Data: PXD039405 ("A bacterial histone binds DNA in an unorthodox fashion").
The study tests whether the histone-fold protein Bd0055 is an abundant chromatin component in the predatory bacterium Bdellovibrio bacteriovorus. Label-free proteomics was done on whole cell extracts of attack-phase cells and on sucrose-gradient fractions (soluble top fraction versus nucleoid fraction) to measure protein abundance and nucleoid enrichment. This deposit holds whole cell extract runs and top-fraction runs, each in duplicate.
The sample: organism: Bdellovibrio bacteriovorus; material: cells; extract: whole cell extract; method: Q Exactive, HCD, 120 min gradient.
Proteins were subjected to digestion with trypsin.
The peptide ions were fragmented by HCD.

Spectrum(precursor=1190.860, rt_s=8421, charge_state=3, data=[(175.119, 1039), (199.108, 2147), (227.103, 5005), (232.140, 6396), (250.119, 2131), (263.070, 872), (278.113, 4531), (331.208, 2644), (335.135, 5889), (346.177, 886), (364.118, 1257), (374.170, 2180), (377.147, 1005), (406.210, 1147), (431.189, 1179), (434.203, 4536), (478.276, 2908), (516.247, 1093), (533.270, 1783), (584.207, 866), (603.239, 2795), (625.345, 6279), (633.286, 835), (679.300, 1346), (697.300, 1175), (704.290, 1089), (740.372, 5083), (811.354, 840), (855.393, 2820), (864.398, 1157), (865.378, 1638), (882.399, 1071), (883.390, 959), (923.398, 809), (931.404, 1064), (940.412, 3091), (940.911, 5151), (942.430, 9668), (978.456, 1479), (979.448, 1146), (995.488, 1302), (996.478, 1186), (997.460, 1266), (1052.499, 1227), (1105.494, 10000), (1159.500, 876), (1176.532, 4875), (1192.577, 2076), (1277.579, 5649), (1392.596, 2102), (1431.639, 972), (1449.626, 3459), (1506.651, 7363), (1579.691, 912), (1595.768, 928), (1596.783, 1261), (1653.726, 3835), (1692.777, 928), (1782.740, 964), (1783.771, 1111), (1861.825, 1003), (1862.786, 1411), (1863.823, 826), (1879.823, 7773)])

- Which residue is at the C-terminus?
  R = arginine.

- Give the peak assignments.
  175.119 y_1 +R, 232.140 y_2 +G, 331.208 y_3 +V, 478.276 y_4 +F, 625.345 y_5 +F, 740.372 y_6 +D, 855.393 y_7 +D, 942.430 y_8 +S, 1105.494 y_9 +Y, 1176.532 y_10 +A, 1277.579 y_11 +T, 1392.596 y_12 +D, 1449.626 y_13 +G, 1506.651 y_14 +G, 1653.726 y_15 +F, 1879.823 y_17 +PE, 940.412 y_17 2+, 278.113 b_2 +NY, 335.135 b_3 +G, 434.203 b_4 +V, 533.270 b_5 +V, 811.354 b_7 +YD, 882.399 b_8 +A, 995.488 b_9 +L, 1052.499 b_10 +G, 1431.639 b_13 +YTD, 1159.500 y_10-NH3, 1862.786 y_17-NH3, 931.404 y_17-H2O 2+, 516.247 b_5-NH3, 865.378 b_8-NH3, 978.456 b_9-NH3, 250.119 a_2, 406.210 a_4, 199.108 internal-PE-CO, 227.103 internal-PE, 263.070 internal-DM[Oxidation], 364.118 internal-TDM[Oxidation], 374.170 internal-PEF, 377.147 internal-FGGD, 431.189 internal-PEFG, 603.239 internal-PEFGGD, 940.911 y_17 2+ 13C

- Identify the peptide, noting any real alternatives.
  NYGVVYDALGYTDM[Oxidation]LPEFGGDTAYSDDFFVGR
Conf.: high

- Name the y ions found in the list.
  y1, y2, y3, y4, y5, y6, y7, y8, y9, y10, y11, y12, y13, y14, y15 and y17.

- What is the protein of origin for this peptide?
  Outer membrane porin F (ompF, P02931, Escherichia coli), residues 123 to 154.